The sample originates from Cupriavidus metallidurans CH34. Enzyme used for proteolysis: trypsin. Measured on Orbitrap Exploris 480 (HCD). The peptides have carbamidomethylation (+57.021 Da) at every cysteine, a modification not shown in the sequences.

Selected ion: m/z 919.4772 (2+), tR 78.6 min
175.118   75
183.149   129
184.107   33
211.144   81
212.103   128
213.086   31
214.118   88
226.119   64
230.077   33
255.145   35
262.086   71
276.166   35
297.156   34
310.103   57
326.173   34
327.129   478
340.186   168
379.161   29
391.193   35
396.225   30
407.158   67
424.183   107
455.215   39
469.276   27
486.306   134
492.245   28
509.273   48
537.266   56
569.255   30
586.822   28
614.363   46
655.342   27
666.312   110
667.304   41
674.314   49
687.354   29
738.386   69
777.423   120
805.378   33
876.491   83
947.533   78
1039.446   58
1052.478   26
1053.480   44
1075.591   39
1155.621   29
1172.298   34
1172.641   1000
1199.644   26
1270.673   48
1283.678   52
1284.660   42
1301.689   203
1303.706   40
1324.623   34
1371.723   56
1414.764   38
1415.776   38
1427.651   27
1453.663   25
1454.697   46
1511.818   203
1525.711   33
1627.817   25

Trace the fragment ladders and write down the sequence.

The uncharged mass of the precursor at m/z 919.4772 (2+) is 1836.940 Da.

With water plus a proton (19.018) as the starting point, the y ladder from the C-terminus reads:
y1 175.118: +156.100 = R
y2 276.166: +101.048 = T
y4 486.306: +210.140 = a gap (could be L/I + P, in either order)
y5 614.363: +128.057 = Q
y6 777.423: +163.060 = Y
y7 876.491: +99.068 = V
y8 947.533: +71.042 = A
y9 1075.591: +128.058 = Q
y10 1172.641: +97.050 = P
y11 1301.689: +129.048 = E
y12 1414.764: +113.075 = L/I
y13 1511.818: +97.054 = P
Remaining mass between the last y ion and MH+: 326.13 = maybe Y + Y

In the b series, reading runs from the N-terminus and begins at a proton (1.007):
b2 212.103: +211.096 = a gap (could be N + P, in either order)
b3 327.129: +115.026 = D
b4 424.183: +97.054 = P
b5 537.266: +113.083 = L/I
b6 666.312: +129.046 = E

Together the steps give [211.096 Da]DPLEPQAVYQ[210.140 Da]TR, with each open stretch written as its mass. L stands for leucine or isoleucine, which have the same mass.

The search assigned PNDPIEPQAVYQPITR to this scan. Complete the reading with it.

- PN: calculated 211.096, observed 211.096
- PI: calculated 210.137, observed 210.140
Its calculated mass is 1836.937 Da, and the precursor gives 1836.940.

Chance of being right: 99%
Fragment ions:
175.12: y1
276.17: y2
486.31: y4
614.36: y5
777.42: y6
876.49: y7
947.53: y8
1075.59: y9
1172.64: y10
586.82: y10++
1301.69: y11
1414.76: y12
1511.82: y13
212.10: b2
327.13: b3
424.18: b4
537.27: b5
666.31: b6
469.28: y4-NH3
1155.62: y10-NH3
1283.68: y11-H2O
1284.66: y11-NH3
310.10: b3-NH3
407.16: b4-NH3
184.11: a2
509.27: a5
183.15: int(PI-CO)
211.14: int(PI)
213.09: int(DP)
226.12: int(PQ)
230.08: int(ND)
297.16: int(PQA)
326.17: int(DPI)
340.19: int(PIE)
396.23: int(PQAV)
455.22: int(DPIE)
1415.78: y12 iso1